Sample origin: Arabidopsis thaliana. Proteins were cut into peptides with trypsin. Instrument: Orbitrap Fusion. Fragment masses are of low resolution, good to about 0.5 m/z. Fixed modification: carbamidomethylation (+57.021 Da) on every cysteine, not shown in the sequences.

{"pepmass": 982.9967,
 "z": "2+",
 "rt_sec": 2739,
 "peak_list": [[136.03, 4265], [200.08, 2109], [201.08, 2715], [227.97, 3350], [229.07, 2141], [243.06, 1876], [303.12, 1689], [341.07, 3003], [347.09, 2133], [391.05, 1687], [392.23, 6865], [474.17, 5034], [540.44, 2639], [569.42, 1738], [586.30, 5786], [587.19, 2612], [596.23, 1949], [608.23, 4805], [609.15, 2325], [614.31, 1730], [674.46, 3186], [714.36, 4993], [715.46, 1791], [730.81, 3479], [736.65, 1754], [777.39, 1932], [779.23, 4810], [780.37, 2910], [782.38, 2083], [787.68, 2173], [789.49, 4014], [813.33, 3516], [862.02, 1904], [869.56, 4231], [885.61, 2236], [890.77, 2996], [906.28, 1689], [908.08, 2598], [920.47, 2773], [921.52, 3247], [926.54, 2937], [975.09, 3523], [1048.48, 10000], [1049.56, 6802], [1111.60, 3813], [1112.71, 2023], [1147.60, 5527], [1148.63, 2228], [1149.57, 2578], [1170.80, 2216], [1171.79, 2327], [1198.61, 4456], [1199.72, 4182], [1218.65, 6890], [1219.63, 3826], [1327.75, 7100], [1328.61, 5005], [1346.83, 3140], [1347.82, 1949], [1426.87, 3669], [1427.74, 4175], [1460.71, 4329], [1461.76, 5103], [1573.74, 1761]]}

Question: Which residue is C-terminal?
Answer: Lysine, K.

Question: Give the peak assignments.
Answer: 303.12 y2 +RK, 474.17 y4 +GN, 674.46 y6 +IS, 789.49 y7 +D, 920.47 y8 +M, 1048.48 y9 +Q, 1147.60 y10 +V, 1218.65 y11 +A, 1346.83 y12 +Q, 1460.71 y13 +N, 730.81 y13^2, 1573.74 y14 +I, 787.68 y14^2, 392.23 b3 +DLY, 201.08 a2, 136.03 immonium Y, 1049.56 y9 iso1, 1148.63 y10 iso1, 1219.63 y11 iso1, 1347.82 y12 iso1

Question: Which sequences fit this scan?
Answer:
- DLYINQAVQMDISGNRK	secure

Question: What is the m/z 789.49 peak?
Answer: The signal at m/z 789.49 is annotated y7: the last 7 residues (DISGNRK), charge 1+.

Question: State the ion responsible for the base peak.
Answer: Assignment for m/z 1048.48: y9, i.e. the last 9 residues (QMDISGNRK), charge 1+.

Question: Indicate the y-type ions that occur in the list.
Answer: y2, y4, y6, y7, y8, y9, y10, y11, y12, y13 and y14.